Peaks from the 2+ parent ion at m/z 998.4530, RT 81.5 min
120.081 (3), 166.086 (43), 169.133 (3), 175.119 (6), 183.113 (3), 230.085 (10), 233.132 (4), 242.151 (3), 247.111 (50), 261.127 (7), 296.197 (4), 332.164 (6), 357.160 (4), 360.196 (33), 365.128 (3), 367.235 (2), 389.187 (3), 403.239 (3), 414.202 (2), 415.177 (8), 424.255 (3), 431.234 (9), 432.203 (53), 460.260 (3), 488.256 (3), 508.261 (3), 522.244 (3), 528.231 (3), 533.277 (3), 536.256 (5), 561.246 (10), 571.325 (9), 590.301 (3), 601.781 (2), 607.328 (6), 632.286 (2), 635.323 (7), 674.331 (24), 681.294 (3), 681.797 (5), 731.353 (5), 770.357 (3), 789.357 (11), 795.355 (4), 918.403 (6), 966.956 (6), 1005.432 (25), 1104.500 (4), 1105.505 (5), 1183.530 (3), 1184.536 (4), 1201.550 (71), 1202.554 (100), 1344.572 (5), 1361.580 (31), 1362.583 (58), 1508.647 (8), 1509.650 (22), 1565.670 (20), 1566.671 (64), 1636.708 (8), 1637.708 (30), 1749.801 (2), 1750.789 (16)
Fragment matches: y1 +R 175.119, y3 +PC(cam) 432.203, y4 +E 561.246, y5 +L 674.331, y6 +D 789.357, y7 +E 918.403, y8 +S 1005.432, y9 +V 1104.500, y10 +P 1201.550, y11 +C(cam) 1361.580, y11++ 681.294, y12 +F 1508.647, y13 +G 1565.670, y14 +A 1636.708, y15 +L 1749.801, b2 +VM(ox) 247.111, b3 +L 360.196, b4 +A 431.234, b5 +G 488.256, b6 +F 635.323, b7 +C(cam) 795.355, y3-NH3 415.177, y10-H2O 1183.530, y10-NH3 1184.536, y11-NH3 1344.572, b2-CH4SO 183.113, b3-CH4SO 296.197, b4-CH4SO 367.235, b5-CH4SO 424.255, b6-CH4SO 571.325, b7-CH4SO 731.353, a4 403.239, a5 460.260, a6 607.328, int M(ox)L-CO 233.132, int LAG 242.151, int M(ox)L 261.127, int M(ox)LA 332.164, int C(cam)PV 357.160, int GFC(cam) 365.128, int M(ox)LAG 389.187, int PVSED 528.231, imm. F 120.081, y11++ isotope 681.797, y9 isotope 1105.505, y10 isotope 1202.554
Candidates, best first:
1. VM(ox)LAGFC(cam)PVSEDLEPC(cam)R (near certain)
Modified residues: oxidation on M2, carbamidomethylation on C7 and carbamidomethylation on C16
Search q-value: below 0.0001
Protein match: Allyl alcohol dehydrogenase-like protein (KIW84_025105, A0A9D4YIK9)
Measured neutral mass: 1994.891 Da
Residues whose order the peaks leave open: V1-M2, P15-C16

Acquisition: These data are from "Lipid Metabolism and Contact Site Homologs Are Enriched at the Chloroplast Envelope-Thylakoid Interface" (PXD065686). Material from Lathyrus oleraceus was analysed. Recorded for this sample: material: chloroplast membrane fraction; extract: sucrose gradient membrane fraction, in-gel tryptic digest. The proteins had been digested by trypsin. Analysis was carried out on Orbitrap Eclipse.